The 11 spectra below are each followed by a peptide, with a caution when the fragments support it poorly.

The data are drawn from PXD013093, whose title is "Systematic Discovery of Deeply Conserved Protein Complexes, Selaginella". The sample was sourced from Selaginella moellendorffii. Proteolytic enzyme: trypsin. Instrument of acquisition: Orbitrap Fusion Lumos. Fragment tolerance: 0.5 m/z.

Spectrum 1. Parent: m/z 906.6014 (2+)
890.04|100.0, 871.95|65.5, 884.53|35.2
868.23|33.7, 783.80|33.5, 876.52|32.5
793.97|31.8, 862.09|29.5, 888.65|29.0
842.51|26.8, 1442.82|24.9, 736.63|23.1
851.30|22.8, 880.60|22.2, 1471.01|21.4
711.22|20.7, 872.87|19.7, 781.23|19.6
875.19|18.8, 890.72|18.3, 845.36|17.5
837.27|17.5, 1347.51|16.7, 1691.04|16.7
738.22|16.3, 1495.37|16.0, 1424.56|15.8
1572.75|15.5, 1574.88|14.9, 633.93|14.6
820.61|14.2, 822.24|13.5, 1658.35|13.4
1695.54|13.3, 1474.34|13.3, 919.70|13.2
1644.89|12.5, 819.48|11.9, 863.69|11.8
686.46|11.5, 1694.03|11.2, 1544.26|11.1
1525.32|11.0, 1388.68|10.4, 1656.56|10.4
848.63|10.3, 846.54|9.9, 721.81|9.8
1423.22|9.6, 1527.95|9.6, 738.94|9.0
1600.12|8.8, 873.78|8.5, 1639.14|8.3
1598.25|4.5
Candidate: unidentified

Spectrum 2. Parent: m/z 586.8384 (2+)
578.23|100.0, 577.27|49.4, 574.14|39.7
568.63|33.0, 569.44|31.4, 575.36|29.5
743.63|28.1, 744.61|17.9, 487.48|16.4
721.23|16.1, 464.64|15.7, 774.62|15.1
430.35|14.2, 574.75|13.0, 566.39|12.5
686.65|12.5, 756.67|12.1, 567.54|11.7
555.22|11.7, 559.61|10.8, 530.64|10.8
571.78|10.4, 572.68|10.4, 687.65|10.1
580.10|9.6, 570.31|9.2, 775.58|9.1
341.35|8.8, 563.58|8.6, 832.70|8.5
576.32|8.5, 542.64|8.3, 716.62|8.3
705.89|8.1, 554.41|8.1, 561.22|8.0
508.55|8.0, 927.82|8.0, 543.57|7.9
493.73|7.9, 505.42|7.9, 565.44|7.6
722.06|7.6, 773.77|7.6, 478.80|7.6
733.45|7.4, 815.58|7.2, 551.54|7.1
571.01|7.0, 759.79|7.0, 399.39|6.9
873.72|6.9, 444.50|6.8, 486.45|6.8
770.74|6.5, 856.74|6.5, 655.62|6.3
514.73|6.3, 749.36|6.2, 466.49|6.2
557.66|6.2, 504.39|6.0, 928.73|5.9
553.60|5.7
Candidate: SVIVSLSPQSR
Confidence in the match: 70%
Could also be: none
Fragment assignments: 399.39 -> b4, 486.45 -> b5, 487.48 -> y4, 574.14 -> y5, 578.23 -> parent-H2O++, 686.65 -> b7, 774.62 -> y7, 775.58 -> y7 isotope, 856.74 -> y8-NH3, 873.72 -> y8

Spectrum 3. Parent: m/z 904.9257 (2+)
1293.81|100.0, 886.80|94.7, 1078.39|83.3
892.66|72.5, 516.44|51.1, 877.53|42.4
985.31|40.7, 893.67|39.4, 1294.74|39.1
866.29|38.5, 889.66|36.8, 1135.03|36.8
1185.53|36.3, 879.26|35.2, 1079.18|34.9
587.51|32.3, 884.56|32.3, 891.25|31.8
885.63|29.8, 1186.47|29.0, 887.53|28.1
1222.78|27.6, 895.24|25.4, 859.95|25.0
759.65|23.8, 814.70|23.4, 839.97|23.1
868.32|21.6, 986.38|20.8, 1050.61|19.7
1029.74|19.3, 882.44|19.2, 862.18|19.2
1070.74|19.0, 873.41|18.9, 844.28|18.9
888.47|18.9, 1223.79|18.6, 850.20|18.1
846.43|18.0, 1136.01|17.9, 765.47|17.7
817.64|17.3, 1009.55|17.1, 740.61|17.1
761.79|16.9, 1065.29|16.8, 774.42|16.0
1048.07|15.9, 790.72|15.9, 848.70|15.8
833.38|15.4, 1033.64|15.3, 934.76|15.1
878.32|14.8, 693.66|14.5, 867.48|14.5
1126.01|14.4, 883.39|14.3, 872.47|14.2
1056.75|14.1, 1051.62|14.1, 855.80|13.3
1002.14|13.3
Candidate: unassigned

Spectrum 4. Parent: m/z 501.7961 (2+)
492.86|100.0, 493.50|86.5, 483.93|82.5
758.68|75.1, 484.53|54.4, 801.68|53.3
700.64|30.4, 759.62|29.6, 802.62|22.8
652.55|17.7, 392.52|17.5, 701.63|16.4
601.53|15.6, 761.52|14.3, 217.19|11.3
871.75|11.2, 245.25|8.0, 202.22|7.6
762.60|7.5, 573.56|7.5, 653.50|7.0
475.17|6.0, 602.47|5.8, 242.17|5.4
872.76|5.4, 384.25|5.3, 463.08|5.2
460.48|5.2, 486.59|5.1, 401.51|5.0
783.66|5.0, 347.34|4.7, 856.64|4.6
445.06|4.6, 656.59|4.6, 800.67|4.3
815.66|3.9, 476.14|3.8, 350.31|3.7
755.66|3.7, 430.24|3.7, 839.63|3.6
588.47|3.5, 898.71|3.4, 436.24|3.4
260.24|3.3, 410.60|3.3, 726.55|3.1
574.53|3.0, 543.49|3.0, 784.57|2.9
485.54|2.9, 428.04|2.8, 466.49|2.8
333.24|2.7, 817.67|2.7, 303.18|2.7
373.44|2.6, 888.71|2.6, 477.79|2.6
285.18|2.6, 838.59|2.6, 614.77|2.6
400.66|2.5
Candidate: NSTVDLILK
Confidence in the match: 98%
Could also be: none
Bond coverage: 8 of 8
Fragment assignments: 202.22 -> b2, 260.24 -> y2, 285.18 -> b3-H2O, 303.18 -> b3, 373.44 -> y3, 384.25 -> b4-H2O, 392.52 -> y7-H2O++, 486.59 -> y4, 492.86 -> parent-H2O++, 601.53 -> y5, 700.64 -> y6, 701.63 -> y6 isotope, 726.55 -> b7-NH3, 783.66 -> y7-H2O, 801.68 -> y7, 802.62 -> y7 isotope, 838.59 -> b8-H2O, 839.63 -> b8-NH3, 856.64 -> b8, 871.75 -> y8-NH3, 872.76 -> y8-NH3 isotope, 888.71 -> y8

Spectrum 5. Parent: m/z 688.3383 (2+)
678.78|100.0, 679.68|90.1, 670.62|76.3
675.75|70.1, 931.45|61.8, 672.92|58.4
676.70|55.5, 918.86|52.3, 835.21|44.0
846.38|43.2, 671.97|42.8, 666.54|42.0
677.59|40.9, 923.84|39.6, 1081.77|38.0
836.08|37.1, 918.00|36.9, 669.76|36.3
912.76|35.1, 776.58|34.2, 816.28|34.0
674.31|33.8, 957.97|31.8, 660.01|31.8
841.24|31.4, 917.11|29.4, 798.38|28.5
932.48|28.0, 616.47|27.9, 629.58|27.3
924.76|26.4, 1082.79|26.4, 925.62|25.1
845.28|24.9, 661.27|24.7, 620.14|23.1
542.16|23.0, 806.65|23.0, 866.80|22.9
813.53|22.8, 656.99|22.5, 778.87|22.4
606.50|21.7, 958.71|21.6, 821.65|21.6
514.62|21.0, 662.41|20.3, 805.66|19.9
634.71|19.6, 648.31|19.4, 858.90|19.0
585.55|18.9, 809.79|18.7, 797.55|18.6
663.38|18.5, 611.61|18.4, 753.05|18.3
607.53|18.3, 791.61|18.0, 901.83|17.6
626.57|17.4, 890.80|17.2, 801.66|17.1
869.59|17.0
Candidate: FFSAFFDLEPR
Confidence in the match: 65%
Could also be: none
Fragment assignments: 514.62 -> y4, 629.58 -> y5, 776.58 -> y6, 923.84 -> y7, 924.76 -> y7 isotope, 1081.77 -> y9, 1082.79 -> y9 isotope

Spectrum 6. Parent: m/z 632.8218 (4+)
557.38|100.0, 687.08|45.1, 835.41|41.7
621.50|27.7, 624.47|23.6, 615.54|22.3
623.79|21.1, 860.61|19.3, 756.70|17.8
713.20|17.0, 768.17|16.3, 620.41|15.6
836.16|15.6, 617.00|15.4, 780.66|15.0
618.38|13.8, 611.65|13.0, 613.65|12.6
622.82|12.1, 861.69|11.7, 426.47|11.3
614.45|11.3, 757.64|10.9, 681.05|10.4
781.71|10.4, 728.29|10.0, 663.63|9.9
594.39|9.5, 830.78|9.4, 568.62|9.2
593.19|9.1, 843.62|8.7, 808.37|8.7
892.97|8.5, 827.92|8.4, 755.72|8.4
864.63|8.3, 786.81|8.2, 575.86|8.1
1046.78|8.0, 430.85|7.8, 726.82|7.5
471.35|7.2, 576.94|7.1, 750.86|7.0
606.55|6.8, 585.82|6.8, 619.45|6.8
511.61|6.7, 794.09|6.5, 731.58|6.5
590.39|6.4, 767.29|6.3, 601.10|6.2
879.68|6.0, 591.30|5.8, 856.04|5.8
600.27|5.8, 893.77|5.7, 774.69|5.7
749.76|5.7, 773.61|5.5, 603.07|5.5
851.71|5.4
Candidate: NLGWPYEPFVVPEEVKSHWSK
Confidence in the match: 70%
Could also be: none
Fragment assignments: 471.35 -> b4, 557.38 -> y4, 663.63 -> y11++, 687.08 -> y17+++, 713.20 -> y12++ or b6-H2O, 786.81 -> y13++, 835.41 -> y14++

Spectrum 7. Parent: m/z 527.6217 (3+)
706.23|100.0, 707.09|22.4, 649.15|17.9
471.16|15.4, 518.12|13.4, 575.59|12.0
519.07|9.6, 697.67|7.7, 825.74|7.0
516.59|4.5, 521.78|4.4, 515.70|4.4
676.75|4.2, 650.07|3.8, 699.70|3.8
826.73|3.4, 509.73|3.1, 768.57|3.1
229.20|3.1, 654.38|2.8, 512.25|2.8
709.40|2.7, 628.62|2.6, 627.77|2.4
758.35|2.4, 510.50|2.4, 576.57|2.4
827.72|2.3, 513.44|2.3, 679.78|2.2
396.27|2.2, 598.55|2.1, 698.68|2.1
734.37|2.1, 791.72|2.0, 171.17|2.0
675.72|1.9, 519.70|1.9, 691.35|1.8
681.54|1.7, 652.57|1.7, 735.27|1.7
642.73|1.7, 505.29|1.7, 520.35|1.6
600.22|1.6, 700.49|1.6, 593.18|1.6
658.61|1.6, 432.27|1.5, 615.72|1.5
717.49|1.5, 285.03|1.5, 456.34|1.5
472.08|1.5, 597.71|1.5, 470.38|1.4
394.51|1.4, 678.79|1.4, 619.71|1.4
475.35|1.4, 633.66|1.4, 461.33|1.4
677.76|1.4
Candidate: GINFDLPAVVEHAAK
Confidence in the match: 55%
Could also be: none
Fragment assignments: 471.16 -> y13+++, 518.12 -> y10++, 575.59 -> y11++, 649.15 -> y12++, 654.38 -> y6, 706.23 -> y13++

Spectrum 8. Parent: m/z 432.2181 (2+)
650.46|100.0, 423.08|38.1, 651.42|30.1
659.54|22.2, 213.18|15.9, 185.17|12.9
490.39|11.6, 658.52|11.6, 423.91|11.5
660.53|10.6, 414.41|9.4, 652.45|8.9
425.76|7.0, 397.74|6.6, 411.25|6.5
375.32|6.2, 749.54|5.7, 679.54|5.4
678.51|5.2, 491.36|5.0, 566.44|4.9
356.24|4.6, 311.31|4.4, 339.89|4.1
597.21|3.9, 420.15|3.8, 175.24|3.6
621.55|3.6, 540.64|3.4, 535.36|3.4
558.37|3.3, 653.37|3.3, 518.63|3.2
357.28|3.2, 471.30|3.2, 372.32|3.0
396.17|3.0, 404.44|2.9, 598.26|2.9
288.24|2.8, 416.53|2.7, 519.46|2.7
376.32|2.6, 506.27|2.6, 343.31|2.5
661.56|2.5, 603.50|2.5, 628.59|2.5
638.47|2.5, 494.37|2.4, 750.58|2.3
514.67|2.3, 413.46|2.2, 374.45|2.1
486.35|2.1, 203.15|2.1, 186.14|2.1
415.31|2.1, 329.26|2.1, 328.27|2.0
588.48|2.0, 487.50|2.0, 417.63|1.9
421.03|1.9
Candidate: ELMDSIR
Confidence in the match: 75%
Could also be: none
Fragment assignments: 175.24 -> y1, 288.24 -> y2, 356.24 -> b3-H2O, 375.32 -> y3, 423.08 -> parent-H2O++, 490.39 -> y4, 491.36 -> y4 isotope

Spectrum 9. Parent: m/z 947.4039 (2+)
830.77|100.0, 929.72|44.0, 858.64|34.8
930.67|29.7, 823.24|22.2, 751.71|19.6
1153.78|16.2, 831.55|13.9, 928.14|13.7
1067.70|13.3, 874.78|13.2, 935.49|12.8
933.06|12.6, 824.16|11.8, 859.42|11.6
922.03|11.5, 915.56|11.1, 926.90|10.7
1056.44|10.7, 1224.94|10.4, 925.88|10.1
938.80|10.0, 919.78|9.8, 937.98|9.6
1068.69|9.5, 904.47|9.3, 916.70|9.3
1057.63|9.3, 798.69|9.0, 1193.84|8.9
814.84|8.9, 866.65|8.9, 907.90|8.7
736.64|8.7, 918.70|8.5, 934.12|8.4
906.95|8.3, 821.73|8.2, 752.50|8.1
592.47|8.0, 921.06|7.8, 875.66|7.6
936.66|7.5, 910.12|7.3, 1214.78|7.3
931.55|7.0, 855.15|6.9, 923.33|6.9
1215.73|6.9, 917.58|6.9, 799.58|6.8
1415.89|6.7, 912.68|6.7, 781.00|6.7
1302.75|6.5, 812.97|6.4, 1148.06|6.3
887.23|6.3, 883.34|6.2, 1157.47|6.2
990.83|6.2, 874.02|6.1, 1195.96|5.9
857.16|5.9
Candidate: FSPFSNFSDSADSNPM[+15.9949]K
Confidence in the match: 40%
Could also be: none
Fragment assignments: 592.47 -> y5, 830.77 -> y15++, 874.02 -> y16++, 1302.75 -> b12

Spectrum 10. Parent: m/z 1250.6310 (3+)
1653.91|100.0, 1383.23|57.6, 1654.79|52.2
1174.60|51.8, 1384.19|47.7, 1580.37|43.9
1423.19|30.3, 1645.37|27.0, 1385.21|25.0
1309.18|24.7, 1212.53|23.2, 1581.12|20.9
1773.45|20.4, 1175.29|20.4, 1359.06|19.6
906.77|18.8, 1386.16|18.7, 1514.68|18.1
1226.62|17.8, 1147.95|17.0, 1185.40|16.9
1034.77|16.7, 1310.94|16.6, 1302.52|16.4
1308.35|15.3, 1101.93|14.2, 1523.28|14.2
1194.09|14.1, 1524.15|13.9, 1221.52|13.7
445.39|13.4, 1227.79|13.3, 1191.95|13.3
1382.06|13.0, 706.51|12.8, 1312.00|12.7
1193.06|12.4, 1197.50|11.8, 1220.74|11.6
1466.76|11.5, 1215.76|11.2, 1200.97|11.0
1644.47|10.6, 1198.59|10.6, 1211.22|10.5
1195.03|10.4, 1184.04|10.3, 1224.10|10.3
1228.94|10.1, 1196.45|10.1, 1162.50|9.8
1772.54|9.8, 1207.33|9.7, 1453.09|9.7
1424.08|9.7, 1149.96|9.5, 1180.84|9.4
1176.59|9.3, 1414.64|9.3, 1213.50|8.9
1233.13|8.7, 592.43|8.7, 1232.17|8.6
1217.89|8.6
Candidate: KFETLGLNVNEEEIFASSFAAAAYLQSINFPSNK
Confidence in the match: 90%
Could also be: none
Bond coverage: 9 of 33
Fragment assignments: 445.39 -> y4, 592.43 -> y5, 706.51 -> y6, 906.77 -> y8, 1034.77 -> y9, 1147.95 -> y10, 1149.96 -> b21++, 1185.40 -> b22++, 1217.89 -> a11, 1220.74 -> b23++, 1302.52 -> b24++, 1310.94 -> y11, 1312.00 -> y11 isotope, 1359.06 -> b25++, 1382.06 -> y12, 1423.19 -> b26++, 1453.09 -> y13

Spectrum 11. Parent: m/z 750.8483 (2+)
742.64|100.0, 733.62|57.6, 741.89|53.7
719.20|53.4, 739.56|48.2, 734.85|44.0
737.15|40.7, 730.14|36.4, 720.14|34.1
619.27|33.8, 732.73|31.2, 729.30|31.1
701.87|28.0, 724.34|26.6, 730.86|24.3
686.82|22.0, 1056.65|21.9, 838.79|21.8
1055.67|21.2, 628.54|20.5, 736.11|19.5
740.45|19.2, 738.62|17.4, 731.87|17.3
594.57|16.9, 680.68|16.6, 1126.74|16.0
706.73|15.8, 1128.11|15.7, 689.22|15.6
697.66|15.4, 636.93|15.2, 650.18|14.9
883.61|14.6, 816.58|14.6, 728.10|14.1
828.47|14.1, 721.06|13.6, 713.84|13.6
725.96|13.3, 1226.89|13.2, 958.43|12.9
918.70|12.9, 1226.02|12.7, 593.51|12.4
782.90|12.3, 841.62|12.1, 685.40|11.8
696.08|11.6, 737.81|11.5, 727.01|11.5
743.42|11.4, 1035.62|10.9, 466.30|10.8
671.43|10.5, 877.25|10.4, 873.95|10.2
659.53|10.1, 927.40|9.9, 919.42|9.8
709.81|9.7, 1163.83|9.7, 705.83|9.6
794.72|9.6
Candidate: FVQAGDM[+15.9949]AAQQYR
Confidence in the match: 40%
Could also be: none
Fragment assignments: 466.30 -> y3, 594.57 -> y4, 741.89 -> parent-H2O++, 883.61 -> y7, 1035.62 -> b10, 1055.67 -> y9, 1126.74 -> y10, 1163.83 -> b11